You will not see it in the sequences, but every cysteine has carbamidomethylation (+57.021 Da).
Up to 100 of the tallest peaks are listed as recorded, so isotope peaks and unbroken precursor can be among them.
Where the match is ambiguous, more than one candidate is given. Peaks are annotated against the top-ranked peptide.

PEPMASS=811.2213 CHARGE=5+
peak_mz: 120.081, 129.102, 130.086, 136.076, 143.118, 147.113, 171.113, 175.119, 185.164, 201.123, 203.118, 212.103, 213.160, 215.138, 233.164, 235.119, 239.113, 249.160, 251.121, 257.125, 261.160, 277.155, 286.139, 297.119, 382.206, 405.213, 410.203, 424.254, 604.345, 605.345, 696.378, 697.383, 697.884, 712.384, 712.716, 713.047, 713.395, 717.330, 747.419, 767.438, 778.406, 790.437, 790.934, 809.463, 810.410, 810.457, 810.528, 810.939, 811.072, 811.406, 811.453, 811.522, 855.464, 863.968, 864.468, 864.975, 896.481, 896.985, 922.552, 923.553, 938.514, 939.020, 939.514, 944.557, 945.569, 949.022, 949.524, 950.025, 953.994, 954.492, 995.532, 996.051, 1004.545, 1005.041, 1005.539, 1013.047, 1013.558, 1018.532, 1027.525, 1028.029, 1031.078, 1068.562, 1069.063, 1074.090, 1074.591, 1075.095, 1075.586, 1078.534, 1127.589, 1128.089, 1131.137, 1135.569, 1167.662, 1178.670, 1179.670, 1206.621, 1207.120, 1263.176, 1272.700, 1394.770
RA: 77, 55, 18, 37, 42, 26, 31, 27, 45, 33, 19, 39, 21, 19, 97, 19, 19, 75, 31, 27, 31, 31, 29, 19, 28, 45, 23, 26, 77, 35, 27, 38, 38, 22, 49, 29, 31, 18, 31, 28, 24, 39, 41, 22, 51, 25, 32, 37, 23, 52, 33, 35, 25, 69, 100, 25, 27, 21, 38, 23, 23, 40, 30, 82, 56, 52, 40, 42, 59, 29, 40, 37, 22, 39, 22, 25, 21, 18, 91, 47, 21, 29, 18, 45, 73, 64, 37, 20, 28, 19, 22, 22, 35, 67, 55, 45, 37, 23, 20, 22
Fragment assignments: 120.081 [immonium F], 136.076 [immonium Y], 175.119 [y1], 405.213 [int(YIQ)], 424.254 [y7²⁺], 697.383 [y12²⁺], 697.884 [y12²⁺+i], 790.437 [y14²⁺], 790.934 [y14²⁺+i], 855.464 [y15-NH3²⁺], 863.968 [y15²⁺], 864.468 [y15²⁺+i], 864.975 [y15²⁺+2i], 944.557 [y8], 945.569 [y8+i], 949.022 [y17²⁺], 949.524 [y17²⁺+i], 950.025 [y17²⁺+2i], 1004.545 [y18-NH3²⁺], 1005.041 [y18-NH3²⁺+i], 1005.539 [y18-NH3²⁺+2i], 1013.047 [y18²⁺], 1068.562 [y19-NH3²⁺], 1069.063 [y19-NH3²⁺+i], 1078.534 [b18²⁺], 1178.670 [y10], 1179.670 [y10+i]
Interpretation: (ac)-PESYIHGIAESQLRYIQQGIFSVTNPHPEIFLVAR (90%)
Modified residues: acetylation on the N-terminus
Chemical formula: C186H283N49O53
Calculated monoisotopic mass: 4051.0956 Da
Precursor mass error: -6.3 ppm
Source protein: Dedicator of cytokinesis protein 11 (DOCK11, Q5JSL3)
Residues: 446-480
Species: Homo sapiens
Order taken from the database: P1-Q17, G19-I20, S22-V23, T24-N25, P26-H27, E29-A34

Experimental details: Species of origin: Homo sapiens. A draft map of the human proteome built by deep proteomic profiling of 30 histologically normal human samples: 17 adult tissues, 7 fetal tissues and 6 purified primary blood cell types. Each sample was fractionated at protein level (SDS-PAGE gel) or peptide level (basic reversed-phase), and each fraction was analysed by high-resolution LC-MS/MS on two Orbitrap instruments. Experimental condition: clinical group: histologically normal; time: fetal; material: ovary; extract: basic reversed-phase peptide fractionation; method: basic reversed-phase fractionation, LTQ Orbitrap Elite; fraction: 02. Precursors were fragmented using HCD.